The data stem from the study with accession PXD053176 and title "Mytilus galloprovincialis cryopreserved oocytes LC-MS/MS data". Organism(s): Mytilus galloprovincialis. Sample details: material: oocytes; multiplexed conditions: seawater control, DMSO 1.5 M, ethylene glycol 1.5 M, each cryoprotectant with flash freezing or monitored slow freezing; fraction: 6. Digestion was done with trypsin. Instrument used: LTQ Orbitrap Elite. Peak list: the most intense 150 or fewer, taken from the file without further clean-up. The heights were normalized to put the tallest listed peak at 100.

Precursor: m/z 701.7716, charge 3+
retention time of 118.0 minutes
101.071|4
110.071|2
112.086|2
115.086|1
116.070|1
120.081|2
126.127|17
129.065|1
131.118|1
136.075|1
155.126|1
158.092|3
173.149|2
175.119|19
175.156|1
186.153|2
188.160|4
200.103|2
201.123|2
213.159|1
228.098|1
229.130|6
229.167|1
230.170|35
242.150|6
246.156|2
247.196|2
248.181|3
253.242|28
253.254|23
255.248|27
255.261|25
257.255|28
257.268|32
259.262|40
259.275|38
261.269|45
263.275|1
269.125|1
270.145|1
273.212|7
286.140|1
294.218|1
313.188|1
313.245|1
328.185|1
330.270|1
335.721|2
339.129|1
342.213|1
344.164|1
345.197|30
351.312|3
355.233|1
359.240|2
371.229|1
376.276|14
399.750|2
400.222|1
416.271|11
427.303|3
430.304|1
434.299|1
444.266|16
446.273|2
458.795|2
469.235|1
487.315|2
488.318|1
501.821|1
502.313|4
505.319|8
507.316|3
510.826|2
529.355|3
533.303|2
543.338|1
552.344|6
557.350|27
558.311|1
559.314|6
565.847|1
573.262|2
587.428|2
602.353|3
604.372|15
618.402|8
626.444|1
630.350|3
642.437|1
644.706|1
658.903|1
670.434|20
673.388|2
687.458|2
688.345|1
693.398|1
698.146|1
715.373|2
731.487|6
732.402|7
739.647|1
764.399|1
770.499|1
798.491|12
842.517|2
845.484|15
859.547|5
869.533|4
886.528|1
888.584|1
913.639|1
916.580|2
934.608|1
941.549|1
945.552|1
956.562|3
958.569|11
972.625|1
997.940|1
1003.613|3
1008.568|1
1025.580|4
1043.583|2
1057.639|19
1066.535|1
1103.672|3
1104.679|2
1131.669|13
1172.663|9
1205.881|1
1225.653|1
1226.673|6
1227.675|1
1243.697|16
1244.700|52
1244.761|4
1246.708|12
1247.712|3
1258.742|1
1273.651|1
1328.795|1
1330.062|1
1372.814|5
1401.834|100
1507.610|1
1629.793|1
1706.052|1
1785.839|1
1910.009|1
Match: (tmt)-K(tmt)ISESQIQLLEK(tmt) 0.90
Modified residues: a TMT 6/10/11-plex tag on the N-terminus, a TMT 6/10/11-plex tag on K1 and a TMT 6/10/11-plex tag on K12; Monoisotopic mass: 2102.2919 Da; Matched intensity: 13%; Backbone bonds with an ion: 9 of 11; From protein: Vitellogenin (MGAL_10B083961, A0A8B6F3S5)
Peak assignments: imm(Q) = 101.071 | reporter = 126.127 | whole tag = 230.170 | b1++ = 294.218 | y1 = 376.276 | b4++ = 458.795 | b5++ = 502.313 | y2 = 505.319 | b1 = 587.428 | y3 = 618.402 | y10-H2O++ = 693.398 | y4 = 731.487 | y5-NH3 = 842.517 | y5 = 859.547 | b4 = 916.580 | y6 = 972.625 | b5 = 1003.613 | b6 = 1131.669 | b7 = 1244.761 | b8 = 1372.814